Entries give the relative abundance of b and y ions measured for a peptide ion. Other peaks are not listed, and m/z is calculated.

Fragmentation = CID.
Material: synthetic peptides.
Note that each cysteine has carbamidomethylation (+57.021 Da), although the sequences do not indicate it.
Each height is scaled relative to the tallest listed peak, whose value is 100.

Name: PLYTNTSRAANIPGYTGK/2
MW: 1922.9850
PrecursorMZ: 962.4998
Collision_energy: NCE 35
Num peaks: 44
305.182 4 y3
374.207 1 b3
468.245 3 y4
475.255 1 b4
496.264 1 y10 2+
525.267 2 y5
538.280 1 b10 2+
574.315 1 y11 2+
589.298 1 b5
595.302 3 b11 2+
622.320 72 y6
651.844 5 b12 2+
668.354 1 y13 2+
690.346 1 b6
700.370 1 b13 2+
725.376 1 y14 2+
735.404 7 y7
775.900 4 y15 2+
777.378 1 b7
810.412 3 b15 2+
849.446 7 y8
857.431 12 y16 2+
860.936 3 b16 2+
889.447 4 b17 2+
913.973 3 y17 2+
920.484 6 y9
933.479 7 b8
991.521 3 y10
1004.516 3 b9
1075.553 9 b10
1147.622 3 y11
1189.596 13 b11
1234.654 3 y12
1302.680 100 b12
1335.702 2 y13
1399.733 2 b13
1449.745 2 y14
1456.754 2 b14
1550.792 2 y15
1619.818 5 b15
1713.855 1 y16
1720.865 2 b16
1777.887 1 b17
1826.940 1 y17

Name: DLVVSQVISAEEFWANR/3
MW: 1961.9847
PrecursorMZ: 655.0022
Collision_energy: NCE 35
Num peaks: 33
229.118 20 b2
289.162 19 y2
328.187 30 b3
347.177 2 y5 2+
360.199 35 y3
427.255 29 b4
476.220 2 y7 2+
511.738 13 y8 2+
514.287 12 b5
546.278 39 y4
555.254 14 y9 2+
611.796 18 y10 2+
642.346 14 b6
661.330 1 y11 2+
693.347 22 y5
725.360 7 y12 2+
741.414 15 b7
768.876 49 y13 2+
818.410 100 y14 2+
822.389 11 y6
854.498 19 b8
867.944 70 y15 2+
924.486 4 y16 2+
941.530 10 b9
951.432 11 y7
1012.567 2 b10
1022.469 6 y8
1109.501 7 y9
1141.610 5 b11
1222.585 3 y10
1270.652 6 b12
1417.721 2 b13
1449.712 1 y12

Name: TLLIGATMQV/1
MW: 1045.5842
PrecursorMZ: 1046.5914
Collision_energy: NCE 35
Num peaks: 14
328.223 2 b3
377.185 2 y3
441.307 6 b4
478.233 7 y4
498.329 2 b5
549.270 6 y5
569.366 22 b6
606.292 33 y6
670.413 44 b7
719.376 34 y7
801.454 66 b8
832.460 37 y8
929.512 100 b9
945.544 1 y9

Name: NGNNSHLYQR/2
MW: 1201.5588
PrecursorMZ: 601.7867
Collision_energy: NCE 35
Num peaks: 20
172.072 4 b2
303.178 14 y2
358.696 6 y5 2+
369.170 5 b7 2+
402.212 5 y6 2+
450.702 7 b8 2+
459.233 15 y7 2+
466.241 69 y3
487.190 22 b5
516.255 15 y8 2+
544.765 48 y9 2+
579.325 100 y4
624.248 10 b6
716.384 48 y5
737.333 49 b7
803.416 26 y6
900.396 12 b8
917.459 22 y7
1028.454 13 b9
1088.523 4 y9

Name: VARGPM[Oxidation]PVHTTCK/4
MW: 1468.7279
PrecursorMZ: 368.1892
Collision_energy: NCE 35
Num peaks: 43
147.113 1 y1
154.075 1 y2 2+
164.111 1 b3 2+
171.113 2 b2
192.621 1 b4 2+
204.599 1 y3 2+
216.104 1 y5 3+
241.148 1 b5 2+
249.127 1 y6 3+
255.123 2 y4 2+
307.143 1 y2
314.665 8 b6 2+
321.173 5 b9 3+
323.652 1 y5 2+
327.214 1 b3
330.490 1 y8 3+
354.855 1 b10 3+
362.841 1 y9 3+
363.192 1 b7 2+
373.187 1 y6 2+
384.235 1 b4
388.538 1 b11 3+
408.191 1 y3
412.726 10 b8 2+
421.713 14 y7 2+
433.881 18 y11 3+
441.881 2 b12 3+
457.560 100 y12 3+
481.255 2 b9 2+
481.288 2 b5
495.231 1 y8 2+
509.239 3 y4
543.757 1 y9 2+
572.268 1 y10 2+
582.303 1 b11 2+
628.324 1 b6
646.298 2 y5
650.318 1 y11 2+
662.318 1 b12 2+
725.376 1 b7
745.366 1 y6
824.445 1 b8
842.419 1 y7